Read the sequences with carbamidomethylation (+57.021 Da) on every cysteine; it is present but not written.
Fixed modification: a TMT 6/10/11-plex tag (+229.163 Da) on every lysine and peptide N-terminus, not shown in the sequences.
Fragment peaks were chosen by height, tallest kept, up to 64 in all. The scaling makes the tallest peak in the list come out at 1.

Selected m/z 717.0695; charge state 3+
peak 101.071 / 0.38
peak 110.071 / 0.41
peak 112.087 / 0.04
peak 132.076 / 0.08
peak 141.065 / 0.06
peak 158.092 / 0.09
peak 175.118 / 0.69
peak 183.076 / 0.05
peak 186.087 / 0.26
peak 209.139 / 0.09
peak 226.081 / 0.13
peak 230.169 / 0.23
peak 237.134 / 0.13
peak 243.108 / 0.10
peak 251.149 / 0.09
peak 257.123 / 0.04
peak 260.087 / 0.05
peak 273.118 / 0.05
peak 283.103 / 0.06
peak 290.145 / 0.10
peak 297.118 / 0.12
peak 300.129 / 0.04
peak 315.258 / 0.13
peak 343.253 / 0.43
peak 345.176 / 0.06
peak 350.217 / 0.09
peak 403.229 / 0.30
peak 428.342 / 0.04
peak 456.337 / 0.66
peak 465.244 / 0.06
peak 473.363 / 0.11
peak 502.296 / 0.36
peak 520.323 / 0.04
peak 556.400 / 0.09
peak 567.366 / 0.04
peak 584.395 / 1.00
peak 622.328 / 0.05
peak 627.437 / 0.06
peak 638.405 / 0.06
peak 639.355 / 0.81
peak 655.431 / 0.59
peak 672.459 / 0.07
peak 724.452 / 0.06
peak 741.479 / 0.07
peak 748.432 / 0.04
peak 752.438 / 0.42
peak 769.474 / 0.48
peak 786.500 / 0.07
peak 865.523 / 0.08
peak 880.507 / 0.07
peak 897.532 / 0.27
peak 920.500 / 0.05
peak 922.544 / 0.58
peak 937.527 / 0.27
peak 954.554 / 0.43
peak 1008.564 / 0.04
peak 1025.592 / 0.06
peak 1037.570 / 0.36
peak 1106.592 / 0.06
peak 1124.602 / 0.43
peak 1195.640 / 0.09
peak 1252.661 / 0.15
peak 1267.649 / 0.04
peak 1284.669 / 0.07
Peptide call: IIQANQGASN(+0.98)GIIHVIDR - confident
Explained intensity: 92%
Bond coverage: 17 of 17
Protein: FAS1 domain-containing protein (NEMVEDRAFT_v1g238669, A7RJ38)
Protein's organism: Nematostella vectensis
Precursor neutral mass: 2148.187 Da
Order taken from the database: none
Fragment ions:
b(3): 584.395
y(5): 639.355
y(1): 175.118
b(2): 456.337
b(4): 655.431
y(8): 922.544
b(5): 769.474
b(1): 343.253
y(10): 1124.602
b(7): 954.554
y(6): 752.438
H immonium: 110.071
Q immonium: 101.071
y(9): 1037.570
y(4): 502.296
y(3): 403.229
b(6): 897.532
b(7)-NH3: 937.527
int AN: 186.087
intact tag: 230.169
y(12): 1252.661
a(1): 315.258
int HV: 237.134
y(2): 290.145
int NQ: 243.108
int HV-CO: 209.139
y(11): 1195.640
a(3): 556.400
int IH: 251.149
int IHV: 350.217
y(1)-NH3: 158.092
y(7): 865.523
a(5): 741.479
b(6)-NH3: 880.507
b(11): 1284.669
y(10)-H2O: 1106.592
int HVID: 465.244
a(4): 627.437
b(4)-NH3: 638.405
b(8): 1025.592
y(2)-NH3: 273.118
y(5)-NH3: 622.328
int SN(+0.98)G: 260.087
b(8)-NH3: 1008.564
int QGA: 257.123
a(2): 428.342
int NQG: 300.129
b(3)-NH3: 567.366
R-NH3 immonium: 112.087
b(11)-NH3: 1267.649

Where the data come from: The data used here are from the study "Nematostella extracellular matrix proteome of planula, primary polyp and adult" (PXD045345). organism=Nematostella vectensis. Conditions of this sample: material: decellularized mesoglea (extracellular matrix). Peptides were generated by digestion with trypsin. Acquisition was done on Q Exactive.